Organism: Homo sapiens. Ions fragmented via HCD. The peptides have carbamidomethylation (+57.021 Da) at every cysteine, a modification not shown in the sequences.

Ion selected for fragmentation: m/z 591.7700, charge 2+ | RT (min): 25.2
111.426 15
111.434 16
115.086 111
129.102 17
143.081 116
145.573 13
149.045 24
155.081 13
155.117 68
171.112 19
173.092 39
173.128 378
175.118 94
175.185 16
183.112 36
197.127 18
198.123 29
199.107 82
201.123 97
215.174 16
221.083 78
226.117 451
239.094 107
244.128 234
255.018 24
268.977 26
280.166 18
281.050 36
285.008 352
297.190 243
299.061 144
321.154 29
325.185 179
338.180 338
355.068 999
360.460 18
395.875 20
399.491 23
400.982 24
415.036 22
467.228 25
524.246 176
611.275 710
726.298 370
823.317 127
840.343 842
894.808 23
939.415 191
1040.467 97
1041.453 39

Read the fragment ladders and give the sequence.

The uncharged mass of the precursor at m/z 591.7700 (2+) is 1181.525 Da.

y ladder from the C-terminus, baseline water + proton = 19.018:
y1 175.118: +156.100 = R
y2 338.180: +163.062 = Y
y3 467.228: +129.048 = E
y4 524.246: +57.018 = G
y5 611.275: +87.029 = S
y6 726.298: +115.023 = D
y7 840.343: +114.045 = N
y8 939.415: +99.072 = V
y9 1040.467: +101.052 = T
Gap from the last y ion to MH+: 142.07 = tentatively A + A

The b series is read from the N-terminus and starts from a proton (1.007):
b2 143.081: +142.074 = tentatively A + A
b3 244.128: +101.047 = T

Sequence with mass gaps: [gap 142.074]TVNDSGEYR.

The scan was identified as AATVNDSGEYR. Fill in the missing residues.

The gap of 142.074 is AA, calculated 142.074.
Its calculated mass is 1181.531 Da, and the precursor gives 1181.525.

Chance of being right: 0.99
Matched peaks: 840.343 y7; 611.275 y5; 226.117 b3-H2O; 173.128 int(TV-CO); 726.298 y6; 338.180 y2; 244.128 b3; 939.415 y8; 325.185 b4-H2O; 524.246 y4; 823.317 y7-NH3; 143.081 b2; 115.086 a2; 201.123 int(TV); 1040.467 y9; 175.118 y1; 173.092 int(AT); 183.112 int(TV-H2O); 321.154 y2-NH3; 467.228 y3; 155.081 int(AT-H2O)